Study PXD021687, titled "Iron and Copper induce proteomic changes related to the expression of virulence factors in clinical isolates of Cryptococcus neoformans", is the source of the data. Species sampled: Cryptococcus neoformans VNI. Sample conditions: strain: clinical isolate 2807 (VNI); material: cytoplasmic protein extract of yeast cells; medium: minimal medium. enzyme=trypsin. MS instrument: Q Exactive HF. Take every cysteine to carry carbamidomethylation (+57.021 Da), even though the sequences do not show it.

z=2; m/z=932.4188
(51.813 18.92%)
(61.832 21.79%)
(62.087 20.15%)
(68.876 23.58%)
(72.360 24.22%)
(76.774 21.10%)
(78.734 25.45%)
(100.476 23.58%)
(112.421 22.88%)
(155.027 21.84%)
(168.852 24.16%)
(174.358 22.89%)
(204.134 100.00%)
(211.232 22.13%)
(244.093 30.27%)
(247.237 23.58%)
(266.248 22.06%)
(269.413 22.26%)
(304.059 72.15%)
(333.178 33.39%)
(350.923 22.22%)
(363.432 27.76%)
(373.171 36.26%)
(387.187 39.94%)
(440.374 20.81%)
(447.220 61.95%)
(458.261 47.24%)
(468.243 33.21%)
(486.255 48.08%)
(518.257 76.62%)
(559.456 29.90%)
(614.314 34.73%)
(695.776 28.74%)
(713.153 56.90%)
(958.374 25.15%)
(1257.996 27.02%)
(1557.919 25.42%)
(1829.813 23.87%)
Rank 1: VGDTIQCSGQGGWANEGK (confidence 90%)
Mods: only the fixed ones; Calculated monoisotopic mass: 1862.8217 Da; Mass error: +0.7 ppm; Matched intensity: 41%; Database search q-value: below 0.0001; Protein: Endoribonuclease L-PSP (CNAG_03084, J9VPX0); Observed mass: 1862.823 Da; Order not shown by the fragments: V1-T4, C7-W13, G17-K18
Assignments:
(51.813 18.92%) ?
(61.832 21.79%) ?
(62.087 20.15%) ?
(68.876 23.58%) ?
(72.360 24.22%) ?
(76.774 21.10%) ?
(78.734 25.45%) ?
(100.476 23.58%) ?
(112.421 22.88%) ?
(155.027 21.84%) ?
(168.852 24.16%) ?
(174.358 22.89%) ?
(204.134 100.00%) y2
(211.232 22.13%) ?
(244.093 30.27%) ?
(247.237 23.58%) ?
(266.248 22.06%) ?
(269.413 22.26%) ?
(304.059 72.15%) ?
(333.178 33.39%) y3
(350.923 22.22%) ?
(363.432 27.76%) ?
(373.171 36.26%) b4
(387.187 39.94%) internal GDTI
(440.374 20.81%) ?
(447.220 61.95%) y4
(458.261 47.24%) a5
(468.243 33.21%) b5-H2O
(486.255 48.08%) b5
(518.257 76.62%) y5
(559.456 29.90%) ?
(614.314 34.73%) b6
(695.776 28.74%) ?
(713.153 56.90%) ?
(958.374 25.15%) ?
(1257.996 27.02%) ?
(1557.919 25.42%) ?
(1829.813 23.87%) ?